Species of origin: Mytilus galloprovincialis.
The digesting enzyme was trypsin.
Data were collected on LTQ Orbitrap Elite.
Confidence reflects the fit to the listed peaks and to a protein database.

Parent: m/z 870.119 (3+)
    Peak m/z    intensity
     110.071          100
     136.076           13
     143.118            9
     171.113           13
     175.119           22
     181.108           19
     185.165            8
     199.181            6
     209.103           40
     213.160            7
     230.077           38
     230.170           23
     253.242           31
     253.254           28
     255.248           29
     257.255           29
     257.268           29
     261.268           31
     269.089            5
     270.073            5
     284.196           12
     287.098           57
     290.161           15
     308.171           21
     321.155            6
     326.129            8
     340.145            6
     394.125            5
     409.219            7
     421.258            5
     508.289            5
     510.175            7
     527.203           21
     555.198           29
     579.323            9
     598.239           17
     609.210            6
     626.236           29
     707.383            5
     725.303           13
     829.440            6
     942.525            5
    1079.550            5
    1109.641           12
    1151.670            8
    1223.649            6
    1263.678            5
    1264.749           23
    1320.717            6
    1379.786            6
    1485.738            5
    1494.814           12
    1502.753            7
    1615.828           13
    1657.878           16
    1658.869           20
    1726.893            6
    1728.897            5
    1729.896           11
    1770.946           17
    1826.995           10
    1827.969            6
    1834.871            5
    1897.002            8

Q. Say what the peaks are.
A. 175.119 is y1, 409.219 is y3, 508.289 is y4, 579.323 is y5, 707.383 is y6, 1151.670 is y8, 1264.749 is y9, 1379.786 is y10, 1494.814 is y11, 1657.878 is y12, 829.440 is y12^2+, 1770.946 is y13, 942.525 is y14^2+, 230.077 is b2, 287.098 is b3, 555.198 is b5, 626.236 is b6, 725.303 is b7, 321.155 is y2-17, 269.089 is b3-18, 270.073 is b3-17, 609.210 is b6-17, 527.203 is a5, 598.239 is a6, 143.118 is internal AV-28, 171.113 is internal AV, 181.108 is internal HA-28, 185.165 is internal VI-28, 209.103 is internal HA, 213.160 is internal VI, 284.196 is internal AVI, 308.171 is internal HAV, 326.129 is internal GMH, 340.145 is internal MHA, 394.125 is internal YDD, 421.258 is internal HAVI, 110.071 is immonium H, 136.076 is immonium Y, 230.170 is cleaved tag, 1658.869 is y12 iso1

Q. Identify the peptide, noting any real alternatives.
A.
  DNGMHAVIIYDDLSK(+229.16)QAVAYR [near certain, 99%]